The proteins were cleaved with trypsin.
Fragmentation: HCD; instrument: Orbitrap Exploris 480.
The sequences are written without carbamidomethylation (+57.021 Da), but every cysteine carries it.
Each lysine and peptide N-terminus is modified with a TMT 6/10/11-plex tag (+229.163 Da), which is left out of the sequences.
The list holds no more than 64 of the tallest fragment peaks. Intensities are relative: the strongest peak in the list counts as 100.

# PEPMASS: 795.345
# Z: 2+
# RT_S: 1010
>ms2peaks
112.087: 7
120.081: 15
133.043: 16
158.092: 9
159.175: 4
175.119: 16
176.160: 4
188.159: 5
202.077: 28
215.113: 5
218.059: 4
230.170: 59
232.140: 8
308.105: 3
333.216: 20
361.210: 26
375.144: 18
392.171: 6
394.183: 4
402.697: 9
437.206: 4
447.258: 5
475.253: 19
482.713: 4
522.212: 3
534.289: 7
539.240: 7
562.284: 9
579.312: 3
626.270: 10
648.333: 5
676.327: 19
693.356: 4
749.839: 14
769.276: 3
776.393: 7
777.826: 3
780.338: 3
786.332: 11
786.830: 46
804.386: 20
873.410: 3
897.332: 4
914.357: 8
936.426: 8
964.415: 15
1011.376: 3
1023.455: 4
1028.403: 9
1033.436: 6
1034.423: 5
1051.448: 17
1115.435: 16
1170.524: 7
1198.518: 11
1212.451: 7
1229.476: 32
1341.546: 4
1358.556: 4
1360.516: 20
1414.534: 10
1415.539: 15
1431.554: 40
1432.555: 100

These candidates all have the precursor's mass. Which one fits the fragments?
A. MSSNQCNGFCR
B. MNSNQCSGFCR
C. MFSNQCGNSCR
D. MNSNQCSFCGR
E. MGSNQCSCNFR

Candidate D. Matched b and y ion counts: 5 for A, 14 for B, 3 for C, 18 for D and 3 for E.

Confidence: confident
Marked peaks:
ion	m/z
y1	175.12
y2	232.14
y3	392.17
y4	539.24
y5	626.27
y7	914.36
y8	1028.40
y9	1115.44
y10	1229.48
b1	361.21
b2	475.25
b3	562.28
b4	676.33
b5	804.39
b6	964.42
b7	1051.45
b8	1198.52
b9	1358.56
y1-NH3	158.09
y2-NH3	215.11
y3-NH3	375.14
y4-NH3	522.21
y6-NH3	769.28
y7-NH3	897.33
y8-NH3	1011.38
y10-NH3	1212.45
b7-H2O	1033.44
b7-NH3	1034.42
a1	333.22
a2	447.26
a3	534.29
a4	648.33
a5	776.39
a6	936.43
a7	1023.46
a8	1170.52
prec-H2O²⁺	786.33
prec-NH3²⁺	786.83
int(CG)	218.06
int(FC)	308.11
R-NH3 immonium	112.09
F immonium	120.08
C(cam) immonium	133.04
cleaved tag	230.17